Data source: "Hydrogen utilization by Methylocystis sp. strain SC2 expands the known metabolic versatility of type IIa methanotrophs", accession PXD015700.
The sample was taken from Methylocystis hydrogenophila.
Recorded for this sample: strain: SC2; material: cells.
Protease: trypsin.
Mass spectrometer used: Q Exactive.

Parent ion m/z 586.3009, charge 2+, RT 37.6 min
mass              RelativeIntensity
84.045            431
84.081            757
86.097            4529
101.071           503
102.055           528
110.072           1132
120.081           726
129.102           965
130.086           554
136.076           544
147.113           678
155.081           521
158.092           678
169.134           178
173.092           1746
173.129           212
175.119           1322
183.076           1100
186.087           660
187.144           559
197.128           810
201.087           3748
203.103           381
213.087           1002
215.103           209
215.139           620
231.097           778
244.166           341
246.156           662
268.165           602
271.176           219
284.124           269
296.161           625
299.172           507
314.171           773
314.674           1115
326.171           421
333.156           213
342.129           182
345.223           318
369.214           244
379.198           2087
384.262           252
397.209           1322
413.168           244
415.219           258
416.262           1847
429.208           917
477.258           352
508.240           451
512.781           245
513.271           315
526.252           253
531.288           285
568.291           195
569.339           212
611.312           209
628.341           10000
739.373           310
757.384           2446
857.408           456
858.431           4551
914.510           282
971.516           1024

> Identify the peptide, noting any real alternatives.
1. EALTEPDAVAR (prob. 0.99)

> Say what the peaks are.
  175.119 y1
  246.156 y2
  345.223 y3
  416.262 y4
  531.288 y5
  628.341 y6
  314.674 y6++
  757.384 y7
  379.198 y7++
  858.431 y8
  971.516 y9
  201.087 b2
  314.171 b3
  415.219 b4
  158.092 y1-NH3
  611.312 y6-NH3
  739.373 y7-H2O
  477.258 y9-H2O++
  183.076 b2-H2O
  296.161 b3-H2O
  397.209 b4-H2O
  526.252 b5-H2O
  102.055 a1
  173.092 a2
  187.144 int LT-CO
  197.128 int LT-H2O
  203.103 int TE-CO
  213.087 int PD
  215.139 int LT
  231.097 int TE
  284.124 int PDA
  342.129 int EPD
  413.168 int EPDA
  84.045 E-H2O immonium
  86.097 L/I immonium